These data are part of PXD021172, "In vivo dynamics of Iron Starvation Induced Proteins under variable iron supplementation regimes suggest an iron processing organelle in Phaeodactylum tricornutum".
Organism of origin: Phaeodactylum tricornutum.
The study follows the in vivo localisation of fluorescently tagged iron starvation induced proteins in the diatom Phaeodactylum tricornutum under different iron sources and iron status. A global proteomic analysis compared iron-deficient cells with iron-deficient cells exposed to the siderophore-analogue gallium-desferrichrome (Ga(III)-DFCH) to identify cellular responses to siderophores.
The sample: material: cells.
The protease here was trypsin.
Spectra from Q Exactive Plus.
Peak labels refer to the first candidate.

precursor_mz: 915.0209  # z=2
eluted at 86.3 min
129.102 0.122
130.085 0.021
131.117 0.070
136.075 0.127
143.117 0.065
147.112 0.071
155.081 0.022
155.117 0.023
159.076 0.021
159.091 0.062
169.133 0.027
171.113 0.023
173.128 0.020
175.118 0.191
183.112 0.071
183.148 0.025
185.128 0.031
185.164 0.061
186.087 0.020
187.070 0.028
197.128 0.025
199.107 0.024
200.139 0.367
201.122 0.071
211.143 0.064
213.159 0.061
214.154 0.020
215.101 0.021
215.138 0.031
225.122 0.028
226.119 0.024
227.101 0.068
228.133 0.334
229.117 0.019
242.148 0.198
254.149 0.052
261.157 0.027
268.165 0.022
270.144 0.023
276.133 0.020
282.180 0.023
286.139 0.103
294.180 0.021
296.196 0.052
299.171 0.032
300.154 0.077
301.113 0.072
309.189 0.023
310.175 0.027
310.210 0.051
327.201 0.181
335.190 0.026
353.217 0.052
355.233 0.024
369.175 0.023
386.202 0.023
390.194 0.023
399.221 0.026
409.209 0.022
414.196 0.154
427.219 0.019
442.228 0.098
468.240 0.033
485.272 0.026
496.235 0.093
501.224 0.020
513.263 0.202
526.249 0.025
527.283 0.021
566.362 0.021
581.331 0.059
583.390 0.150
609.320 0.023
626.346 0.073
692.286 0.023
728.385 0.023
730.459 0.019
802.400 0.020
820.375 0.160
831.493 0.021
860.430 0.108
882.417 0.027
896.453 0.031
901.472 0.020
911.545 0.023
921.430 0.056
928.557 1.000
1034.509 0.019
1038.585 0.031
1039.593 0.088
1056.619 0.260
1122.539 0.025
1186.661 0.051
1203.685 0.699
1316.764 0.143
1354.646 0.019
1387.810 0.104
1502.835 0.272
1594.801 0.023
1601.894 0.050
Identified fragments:
m/z 175.118: y1 +R
m/z 583.390: y5
m/z 730.459: y6 +F
m/z 831.493: y7 +T
m/z 928.557: y8 +P
m/z 1056.619: y9 +Q
m/z 1203.685: y10 +F
m/z 1316.764: y11 +I
m/z 1387.810: y12 +A
m/z 1502.835: y13 +D
m/z 1601.894: y14 +V
m/z 228.133: b2 +NL
m/z 327.201: b3 +V
m/z 442.228: b4 +D
m/z 513.263: b5 +A
m/z 626.346: b6 +I
m/z 901.472: b8 +FQ
m/z 566.362: y5-NH3
m/z 1039.593: y9-NH3
m/z 1186.661: y10-NH3
m/z 309.189: b3-H2O
m/z 310.175: b3-NH3
m/z 496.235: b5-NH3
m/z 609.320: b6-NH3
m/z 200.139: a2
m/z 485.272: a5
m/z 159.076: internal-DA-CO
m/z 169.133: internal-PV-CO
m/z 171.113: internal-PT-CO
m/z 185.128: internal-AI
m/z 185.164: internal-LV-CO
m/z 187.070: internal-DA
m/z 197.128: internal-PV
m/z 199.107: internal-PT
m/z 213.159: internal-LV
m/z 215.101: internal-VD
m/z 226.119: internal-QP
m/z 261.157: internal-IF
m/z 276.133: internal-FQ
m/z 286.139: internal-VDA
m/z 300.154: internal-DAI
m/z 310.210: internal-PVL
m/z 399.221: internal-LVDA
Top hit: NLVDAIFQPTFPVLVR (0.99)
Modifications: none
Formula: C87H137N21O22
Monoisotopic mass: 1828.0247 Da
Error: +1.4 ppm
Matched intensity: 66%
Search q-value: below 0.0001
Source protein: MHD domain-containing protein (PHATRDRAFT_43047, B7FQF9)
Organism: Phaeodactylum tricornutum
Order not shown by the fragments: N1-L2, P12-V15